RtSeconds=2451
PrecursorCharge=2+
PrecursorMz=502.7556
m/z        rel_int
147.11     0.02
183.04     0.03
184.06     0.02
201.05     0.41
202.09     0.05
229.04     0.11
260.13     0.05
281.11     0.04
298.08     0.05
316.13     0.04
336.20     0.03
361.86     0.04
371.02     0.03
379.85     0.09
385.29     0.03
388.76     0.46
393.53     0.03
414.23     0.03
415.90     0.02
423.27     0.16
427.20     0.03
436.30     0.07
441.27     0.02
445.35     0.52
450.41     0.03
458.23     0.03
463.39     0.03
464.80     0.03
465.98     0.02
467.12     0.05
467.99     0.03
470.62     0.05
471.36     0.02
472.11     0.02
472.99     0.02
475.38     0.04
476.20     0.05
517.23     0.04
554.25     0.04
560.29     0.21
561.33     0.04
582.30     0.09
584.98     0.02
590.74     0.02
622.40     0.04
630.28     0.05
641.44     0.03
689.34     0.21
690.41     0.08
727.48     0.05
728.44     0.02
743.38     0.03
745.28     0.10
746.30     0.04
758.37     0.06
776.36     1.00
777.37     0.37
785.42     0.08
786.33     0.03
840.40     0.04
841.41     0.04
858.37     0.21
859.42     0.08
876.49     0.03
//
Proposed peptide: DLSEHYIK (confidence 99%)
PTMs: none; Calculated monoisotopic mass: 1003.4975 Da; Share of listed intensity explained: 77%; Backbone bonds with an ion: 7 of 7; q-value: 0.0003; From protein: 5'-nucleotidase (ushA, Q5ZZQ6); Position in protein: 432-439; Species: Mesomycoplasma hyopneumoniae; Order not fixed by the main ion series: none
Annotated peaks:
y6	776.36
y7 2+	445.35
y6 2+	388.76
a2	201.05
y6 isotope	777.37
y5	689.34
b7	858.37
y4	560.29
y3	423.27
b2	229.04
b6	745.28
b5	582.30
y6-H2O 2+	379.85
b7 isotope	859.42
y5 isotope	690.41
y6-H2O	758.37
y2	260.13
b3-H2O	298.08
y4 isotope	561.33
b7-H2O	840.40
a5	554.25
b6 isotope	746.30
b3	316.13
b4-H2O	427.20
y1	147.11

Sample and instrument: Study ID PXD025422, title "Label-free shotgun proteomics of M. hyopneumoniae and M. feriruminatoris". Organisms in this study: Mesomycoplasma hyopneumoniae 232 and Mycoplasma feriruminatoris. Conditions of this sample: strain: 232; material: cells; medium: Hayflick medium without glucose with 0.5% sodium pyruvate; time: 48 h growth. The protease used was trypsin. The peptide ions were fragmented by CID; the mass spectrometer was LTQ Orbitrap Velos. Fragment tolerance: 0.5 m/z.